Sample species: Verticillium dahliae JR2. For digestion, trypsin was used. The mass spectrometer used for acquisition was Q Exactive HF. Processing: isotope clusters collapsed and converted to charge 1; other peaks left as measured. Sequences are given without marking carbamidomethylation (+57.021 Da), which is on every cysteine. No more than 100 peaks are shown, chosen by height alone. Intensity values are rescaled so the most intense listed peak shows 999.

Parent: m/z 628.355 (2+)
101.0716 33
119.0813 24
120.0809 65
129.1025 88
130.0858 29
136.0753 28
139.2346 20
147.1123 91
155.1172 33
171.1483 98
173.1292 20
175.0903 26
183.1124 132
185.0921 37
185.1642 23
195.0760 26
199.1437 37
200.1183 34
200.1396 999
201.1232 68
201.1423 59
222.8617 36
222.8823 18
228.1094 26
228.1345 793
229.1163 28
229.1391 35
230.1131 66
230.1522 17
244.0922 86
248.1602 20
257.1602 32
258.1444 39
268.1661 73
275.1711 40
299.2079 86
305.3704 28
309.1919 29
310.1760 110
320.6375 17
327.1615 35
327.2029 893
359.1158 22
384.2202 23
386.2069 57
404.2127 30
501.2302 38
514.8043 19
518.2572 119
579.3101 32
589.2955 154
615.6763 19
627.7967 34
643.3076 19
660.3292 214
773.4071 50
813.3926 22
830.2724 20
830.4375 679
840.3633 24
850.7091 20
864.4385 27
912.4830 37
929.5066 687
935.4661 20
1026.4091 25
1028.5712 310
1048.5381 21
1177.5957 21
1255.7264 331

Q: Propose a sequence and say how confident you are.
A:
- NLVVGLAANEQK (prob. 0.99)

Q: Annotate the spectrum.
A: immonium Q 101.0716, y1-H2O 129.1025, y1-NH3 130.0858, y1 147.1123, VV-CO internal 171.1483, VV internal 199.1437, a2 200.1396, a2 isotope 201.1423, b2 228.1345, b2 isotope 229.1391, NE internal 244.0922, y2-H2O 257.1602, y2-NH3 258.1444, y2 275.1711, a3 299.2079, b3-H2O 309.1919, b3-NH3 310.1760, b3 327.2029, y3-H2O 386.2069, y3 404.2127, y4-NH3 501.2302, y4 518.2572, y5 589.2955, y6-NH3 643.3076, y6 660.3292, y7 773.4071, y8 830.4375, y9-NH3 912.4830, y9 929.5066, y10 1028.5712

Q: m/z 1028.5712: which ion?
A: That's y10 at m/z 1028.5712, in other words the last 10 residues (VVGLAANEQK), charge 1+.

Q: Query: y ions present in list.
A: y1, y2, y3, y4, y5, y6, y7, y8, y9 and y10.